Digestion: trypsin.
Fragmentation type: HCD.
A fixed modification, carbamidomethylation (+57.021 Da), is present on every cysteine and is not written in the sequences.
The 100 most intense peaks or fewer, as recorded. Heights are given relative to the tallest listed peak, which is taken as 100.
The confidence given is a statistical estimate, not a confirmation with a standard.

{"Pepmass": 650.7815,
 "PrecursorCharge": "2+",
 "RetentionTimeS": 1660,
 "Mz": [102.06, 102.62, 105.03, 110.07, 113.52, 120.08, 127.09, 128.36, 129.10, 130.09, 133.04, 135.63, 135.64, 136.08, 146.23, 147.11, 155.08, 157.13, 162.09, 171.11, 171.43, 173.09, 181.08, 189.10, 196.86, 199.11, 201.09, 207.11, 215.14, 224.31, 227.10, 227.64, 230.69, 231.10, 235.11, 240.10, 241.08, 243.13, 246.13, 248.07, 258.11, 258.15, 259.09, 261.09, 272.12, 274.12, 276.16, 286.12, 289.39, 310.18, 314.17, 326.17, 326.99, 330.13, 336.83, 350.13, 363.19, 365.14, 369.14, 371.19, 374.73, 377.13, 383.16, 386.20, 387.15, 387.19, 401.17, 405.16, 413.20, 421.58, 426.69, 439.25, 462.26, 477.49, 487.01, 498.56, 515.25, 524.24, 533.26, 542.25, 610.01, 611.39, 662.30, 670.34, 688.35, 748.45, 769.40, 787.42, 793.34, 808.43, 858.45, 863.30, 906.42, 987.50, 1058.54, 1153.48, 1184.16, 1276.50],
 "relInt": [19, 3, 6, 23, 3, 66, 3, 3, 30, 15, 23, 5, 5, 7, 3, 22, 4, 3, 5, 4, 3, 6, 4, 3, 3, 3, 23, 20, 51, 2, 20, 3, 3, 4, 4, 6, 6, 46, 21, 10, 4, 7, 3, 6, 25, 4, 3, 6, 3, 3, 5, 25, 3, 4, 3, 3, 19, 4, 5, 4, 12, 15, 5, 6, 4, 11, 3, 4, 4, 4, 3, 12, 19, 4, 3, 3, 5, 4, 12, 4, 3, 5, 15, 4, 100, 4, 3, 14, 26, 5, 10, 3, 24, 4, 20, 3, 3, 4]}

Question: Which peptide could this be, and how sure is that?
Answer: FSCLMEEQEK (confident, 99%)

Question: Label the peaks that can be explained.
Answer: immonium E (102.06), immonium F (120.08), y1-H2O (129.10), y1-NH3 (130.09), immonium C(cam) (133.04), y1 (147.11), a2 (207.11), b2 (235.11), y2-H2O (258.15), y2 (276.16), int EEQ-H2O (369.14), b3-H2O (377.13), y3-H2O (386.20), int EEQ (387.15), y3-NH3 (387.19), int CLM (405.16), y4-H2O (515.25), y4 (533.26), y5 (662.30), y6 (793.34), y7 (906.42), y9 (1153.48)
Another precursor seems to contribute: LEAEAVPEVSEK, 2+, precursor 650.83. Ions: b2 (243.13), b3 (314.17), y3 (363.19), y4 (462.26), y6 (688.35), y7 (787.42), y9 (987.50), y10 (1058.54)